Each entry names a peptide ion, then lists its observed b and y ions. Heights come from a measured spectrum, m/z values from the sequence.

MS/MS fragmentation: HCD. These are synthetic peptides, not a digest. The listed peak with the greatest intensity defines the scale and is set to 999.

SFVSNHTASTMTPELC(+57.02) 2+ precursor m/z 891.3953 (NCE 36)
179.048   999 "y1"
235.108   137 "b2"
292.133   626 "y2"
518.228   349 "y4"
619.276   97 "y5"
672.310   187 "b6"
773.358   164 "b7"
844.395   200 "b8"
931.427   210 "b9"
1032.474   119 "b10"
1163.515   146 "b11"
1247.539   113 "y11"

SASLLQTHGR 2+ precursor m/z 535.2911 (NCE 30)
159.076   280 "b2"
175.119   58 "y1"
232.140   194 "y2"
246.108   357 "b3"
299.656   13 "y5 2+"
356.198   176 "y6 2+"
359.193   176 "b4"
369.199   206 "y3"
412.741   183 "y7 2+"
456.257   573 "y8 2+"
470.247   513 "y4"
472.277   75 "b5"
491.775   112 "y9 2+"
598.306   999 "y5"
600.335   13 "b6"
701.383   13 "b7"
711.390   964 "y6"
824.474   252 "y7"
838.442   20 "b8"
895.463   21 "b9"
911.506   458 "y8"

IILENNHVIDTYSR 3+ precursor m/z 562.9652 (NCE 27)
175.119   6 "y1"
227.175   135 "b2"
262.151   3 "y2"
340.259   5 "b3"
425.214   11 "y3"
495.754   21 "y8 2+"
526.262   63 "y4"
552.775   15 "y9 2+"
609.797   79 "y10 2+"
641.289   44 "y5"
674.318   130 "y11 2+"
730.860   999 "y12 2+"
754.373   105 "y6"
787.402   175 "y13 2+"
853.441   66 "y7"
933.515   4 "b8"
990.500   27 "y8"
1104.543   7 "y9"
1218.586   11 "y10"

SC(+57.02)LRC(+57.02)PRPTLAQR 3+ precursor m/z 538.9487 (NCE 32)
175.119   999 "y1"
248.070   325 "b2"
303.178   110 "y2"
343.203   108 "y6 2+"
465.723   610 "b7 2+"
469.780   326 "y8 2+"
549.795   461 "y9 2+"
621.316   435 "b10 2+"
656.834   402 "b11 2+"
677.286   166 "b5"
685.399   838 "y6"
720.864   568 "b12 2+"

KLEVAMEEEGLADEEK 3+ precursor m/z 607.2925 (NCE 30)
147.113   448 "y1"
276.155   421 "y2"
371.229   55 "b3"
405.198   170 "y3"
470.297   83 "b4"
520.225   357 "y4"
541.334   400 "b5"
591.262   964 "y5"
672.375   432 "b6"
704.346   262 "y6"
761.368   999 "y7"
772.861   69 "b14 2+"
801.417   426 "b7"
890.410   389 "y8"
930.460   472 "b8"
1019.453   215 "y9"
1116.524   266 "b10"

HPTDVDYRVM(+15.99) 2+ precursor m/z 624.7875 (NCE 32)
166.053   123 "y1"
235.119   999 "b2"
265.122   28 "y2"
421.223   18 "y3"
451.194   21 "b4"
492.730   14 "b8 2+"
556.258   146 "y9 2+"
584.286   381 "y4"
665.289   37 "b6"
699.313   85 "y5"
798.381   115 "y6"
913.408   153 "y7"
1014.456   284 "y8"
1111.509   242 "y9"

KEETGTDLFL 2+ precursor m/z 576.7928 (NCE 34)
132.102   924 "y1"
258.145   51 "b2"
279.170   785 "y2"
381.169   46 "b7 2+"
387.187   136 "b3"
437.711   14 "b8 2+"
488.235   138 "b4"
545.257   41 "b5"
646.304   90 "b6"
761.331   999 "b7"
874.415   847 "b8"
1021.484   183 "b9"

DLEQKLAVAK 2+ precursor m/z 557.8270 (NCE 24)
147.113   999 "y1"
218.150   482 "y2"
229.118   425 "b2"
358.161   283 "b3"
443.771   451 "y8 2+"
500.314   801 "y9 2+"
629.434   255 "y6"
757.493   411 "y7"
886.536   281 "y8"
897.504   348 "b8"
968.541   326 "b9"